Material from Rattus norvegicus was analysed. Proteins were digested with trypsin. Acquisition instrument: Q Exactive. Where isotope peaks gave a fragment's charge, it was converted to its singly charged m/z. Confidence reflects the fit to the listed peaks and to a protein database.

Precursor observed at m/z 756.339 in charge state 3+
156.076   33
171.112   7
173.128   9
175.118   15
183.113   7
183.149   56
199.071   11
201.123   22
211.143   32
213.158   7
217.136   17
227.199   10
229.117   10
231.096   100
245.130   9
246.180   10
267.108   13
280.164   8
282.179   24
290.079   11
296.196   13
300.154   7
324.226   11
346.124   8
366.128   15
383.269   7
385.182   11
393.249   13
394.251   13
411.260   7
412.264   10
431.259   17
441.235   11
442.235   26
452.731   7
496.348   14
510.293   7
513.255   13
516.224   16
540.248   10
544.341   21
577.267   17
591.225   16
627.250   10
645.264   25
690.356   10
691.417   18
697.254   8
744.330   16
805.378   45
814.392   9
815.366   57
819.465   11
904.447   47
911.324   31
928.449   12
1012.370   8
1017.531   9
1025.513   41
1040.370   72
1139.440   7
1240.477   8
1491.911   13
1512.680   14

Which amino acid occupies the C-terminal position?
H = histidine.

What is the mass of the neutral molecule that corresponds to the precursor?
Mass (neutral) 2265.995 Da, computed as (m/z − 1.00728) × 3.

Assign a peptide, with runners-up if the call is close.
* MIC(+57.02)EYSEEVTPIAVEMTQH - 99%

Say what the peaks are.
815.366 is y7+, 1025.513 is y9+, 156.076 is y1+, 645.264 is y5+, 282.179 is internal PIA, 217.136 is a2+, 744.330 is y6+, 516.224 is y4+, 513.255 is y9++, 267.108 is y2-NH3+, 928.449 is y8+, 385.182 is y3+, 627.250 is y5-H2O+, 245.130 is b2+, 346.124 is internal SEE, 411.260 is internal VTPI, 300.154 is internal AVE, 510.293 is internal PIAVE